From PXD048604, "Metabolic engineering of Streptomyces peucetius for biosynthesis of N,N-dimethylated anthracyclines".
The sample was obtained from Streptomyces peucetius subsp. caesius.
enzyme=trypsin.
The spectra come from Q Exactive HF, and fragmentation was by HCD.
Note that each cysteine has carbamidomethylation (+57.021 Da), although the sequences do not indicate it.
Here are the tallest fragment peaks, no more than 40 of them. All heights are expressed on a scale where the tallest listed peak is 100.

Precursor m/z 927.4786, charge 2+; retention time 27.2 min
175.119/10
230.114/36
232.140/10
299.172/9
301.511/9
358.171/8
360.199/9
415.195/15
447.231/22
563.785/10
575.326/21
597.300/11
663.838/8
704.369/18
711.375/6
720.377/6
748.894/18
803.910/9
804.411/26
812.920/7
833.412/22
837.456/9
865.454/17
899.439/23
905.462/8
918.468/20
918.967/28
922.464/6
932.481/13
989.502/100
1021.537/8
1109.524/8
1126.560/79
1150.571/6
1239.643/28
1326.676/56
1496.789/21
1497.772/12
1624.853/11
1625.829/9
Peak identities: y1 175.119, y2 232.140, y3 360.199, y4 447.231, y5 575.326, y6 704.369, y7 833.412, y8 932.481, y9 989.502, y10 1126.560, y10^2 563.785, y11 1239.643, y12 1326.676, y12^2 663.838, y13^2 720.377, y14 1496.789, y14^2 748.894, y15 1624.853, y15^2 812.920, b2 230.114, b3 358.171, b4 415.195, b8 865.454, b10 1021.537, y10-17 1109.524, y15-18^2 803.910, y15-17^2 804.411, b6-18 597.300, a8 837.456, parent-18^2 918.468, parent-17^2 918.967, int QGL 299.172
Ranked matches:
1) TQQGLSLHGVEEKSQGR, probability 99%
PTMs: none
Calculated mass: 1852.9391 Da
Source protein: Transcriptional regulator BldD (bldD, A0ABY6I274)
Position in protein: 18-34
Taxon: Streptomyces peucetius
Order not shown by the fragments: T1-Q2